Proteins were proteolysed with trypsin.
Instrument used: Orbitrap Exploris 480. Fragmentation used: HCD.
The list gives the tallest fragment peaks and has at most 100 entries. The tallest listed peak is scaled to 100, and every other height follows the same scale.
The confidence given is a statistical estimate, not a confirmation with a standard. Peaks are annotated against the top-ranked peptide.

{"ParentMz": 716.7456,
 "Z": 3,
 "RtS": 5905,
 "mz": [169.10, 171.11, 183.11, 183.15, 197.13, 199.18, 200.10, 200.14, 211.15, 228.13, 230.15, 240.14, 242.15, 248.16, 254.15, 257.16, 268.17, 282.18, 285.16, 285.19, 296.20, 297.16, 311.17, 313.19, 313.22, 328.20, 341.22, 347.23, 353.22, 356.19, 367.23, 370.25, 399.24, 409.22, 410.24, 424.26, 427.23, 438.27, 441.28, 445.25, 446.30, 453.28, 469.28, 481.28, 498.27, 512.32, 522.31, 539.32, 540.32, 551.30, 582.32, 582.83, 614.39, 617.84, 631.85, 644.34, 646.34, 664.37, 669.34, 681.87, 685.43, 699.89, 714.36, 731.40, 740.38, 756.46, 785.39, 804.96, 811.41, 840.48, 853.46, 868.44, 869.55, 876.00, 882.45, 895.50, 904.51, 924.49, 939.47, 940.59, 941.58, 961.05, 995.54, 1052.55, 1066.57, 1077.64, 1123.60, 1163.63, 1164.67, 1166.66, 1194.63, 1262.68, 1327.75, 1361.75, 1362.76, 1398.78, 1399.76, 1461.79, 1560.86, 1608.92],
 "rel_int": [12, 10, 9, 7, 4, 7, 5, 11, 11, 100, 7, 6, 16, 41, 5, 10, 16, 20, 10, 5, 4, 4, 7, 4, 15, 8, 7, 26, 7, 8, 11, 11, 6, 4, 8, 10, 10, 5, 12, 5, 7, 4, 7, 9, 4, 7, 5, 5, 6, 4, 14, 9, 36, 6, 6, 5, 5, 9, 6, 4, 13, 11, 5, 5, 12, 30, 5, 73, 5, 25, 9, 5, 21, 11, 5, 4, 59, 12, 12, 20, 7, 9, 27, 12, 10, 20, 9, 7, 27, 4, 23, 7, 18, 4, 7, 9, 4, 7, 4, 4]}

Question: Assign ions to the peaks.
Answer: internal AP (169.10) | internal GL (171.11) | internal PL-CO (183.15) | internal GAA (200.10) | a3 (200.14) | internal PL (211.15) | b3 (228.13) | y2-H2O (230.15) | internal AAP (240.14) | internal LGA (242.15) | y2 (248.16) | internal PAV (268.17) | internal APL (282.18) | internal GAAP (297.16) | internal AAPA (311.17) | internal LGAA (313.19) | a4 (313.22) | b4 (341.22) | y3 (347.23) | internal AAPL (353.22) | internal PAVV (367.23) | internal SHAI (409.22) | a6 (441.28) | internal PLAY (445.25) | y4 (446.30) | b6 (469.28) | a7 (512.32) | b7-H2O (522.31) | y11++ (539.32) | b7 (540.32) | y6 (614.39) | y13++ (664.37) | internal PLAYSH (669.34) | y7 (685.43) | y14++ (699.89) | y8 (756.46) | y16++ (804.96) | y17++ (840.48) | y9 (869.55) | y18++ (876.00) | y19-H2O++ (895.50) | y19++ (904.51) | y10 (940.59) | y20++ (961.05) | y11 (1077.64) | y12 (1164.67) | y13 (1327.75) | y14 (1398.78) | y16 (1608.92)

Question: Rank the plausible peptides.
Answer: GGLLGAAPLAYSHAIAAPAVVTK
Confidence: confident, 99%

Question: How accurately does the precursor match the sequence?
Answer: m/z (calc) = 716.7440; error = +2.2 ppm.

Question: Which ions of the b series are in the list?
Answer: b3, b4, b6 and b7.

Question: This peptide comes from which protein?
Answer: Hard cuticular protein 1 (100302612, C6G5I4), residues 18 to 40; it is shared, with other genes numbering 1.

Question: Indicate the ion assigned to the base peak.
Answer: The ion b3 gives the peak at m/z 228.13; it corresponds to the first 3 residues (GGL), charge 1+.